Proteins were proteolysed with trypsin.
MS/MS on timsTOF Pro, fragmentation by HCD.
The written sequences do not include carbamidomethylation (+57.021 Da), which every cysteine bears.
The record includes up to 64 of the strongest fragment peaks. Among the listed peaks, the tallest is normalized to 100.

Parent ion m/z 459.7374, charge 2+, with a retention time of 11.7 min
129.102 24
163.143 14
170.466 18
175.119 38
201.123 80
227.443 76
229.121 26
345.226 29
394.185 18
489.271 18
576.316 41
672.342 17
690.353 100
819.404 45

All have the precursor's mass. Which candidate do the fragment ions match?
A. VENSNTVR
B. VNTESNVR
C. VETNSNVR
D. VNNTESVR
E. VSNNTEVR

Choice A (VENSNTVR). b and y ions matched to peaks: 6 for A, 2 for B, 4 for C, 2 for D and 2 for E.

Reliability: 0.99
Annotated peaks:
y1+ 175.119
y4+ 489.271
y5+ 576.316
y6+ 690.353
y7+ 819.404
b2+ 229.121
y6-H2O+ 672.342
a2+ 201.123